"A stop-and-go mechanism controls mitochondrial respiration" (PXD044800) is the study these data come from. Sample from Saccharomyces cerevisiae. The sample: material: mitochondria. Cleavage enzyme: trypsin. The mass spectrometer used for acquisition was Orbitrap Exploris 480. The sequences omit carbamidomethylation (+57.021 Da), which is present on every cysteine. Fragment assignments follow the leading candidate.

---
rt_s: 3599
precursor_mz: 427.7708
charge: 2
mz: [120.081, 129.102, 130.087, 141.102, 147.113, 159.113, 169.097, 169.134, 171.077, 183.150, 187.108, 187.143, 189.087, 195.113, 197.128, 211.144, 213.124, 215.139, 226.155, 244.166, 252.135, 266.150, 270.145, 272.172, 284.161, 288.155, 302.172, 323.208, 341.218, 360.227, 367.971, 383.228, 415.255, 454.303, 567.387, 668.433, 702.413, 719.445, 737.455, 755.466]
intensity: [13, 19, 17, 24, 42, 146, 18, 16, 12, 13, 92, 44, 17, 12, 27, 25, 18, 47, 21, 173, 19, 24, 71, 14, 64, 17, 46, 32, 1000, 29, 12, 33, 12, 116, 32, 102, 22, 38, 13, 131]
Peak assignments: y3 (341.218) | y2 (244.166) | a2 (159.113) | y7 (755.466) | y4 (454.303) | y6 (668.433) | b2 (187.108) | b3-H2O (270.145) | internal STL-H2O (284.161) | internal TL (215.139) | internal STL (302.172) | internal TL-CO (187.143) | y1 (147.113) | b4-H2O (383.228) | y5 (567.387) | y3-H2O (323.208) | internal TL-H2O (197.128) | internal IP (211.144) | y2-H2O (226.155) | y1-H2O (129.102) | b2-H2O (169.097) | y1-NH3 (130.087) | b3 (288.155) | internal ST (189.087) | y7-H2O (737.455) | internal IP-CO (183.150) | internal PP (195.113) | internal ST-H2O (171.077) | internal STLI (415.255)
Sequence: VSTLIPPK (high, 99%)
Modified residues: none | Chemical formula: C40H71N9O11 | Theoretical neutral mass: 853.5273 Da | Mass error: -0.3 ppm | Matched intensity: 91% | Cleavages seen: 7 of 7 | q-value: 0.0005 | Protein match: ATP synthase subunit f, mitochondrial (ATP17, Q06405) | Species: Saccharomyces cerevisiae | Peptide ends: one end was not made by the enzyme | Order not shown by the fragments: none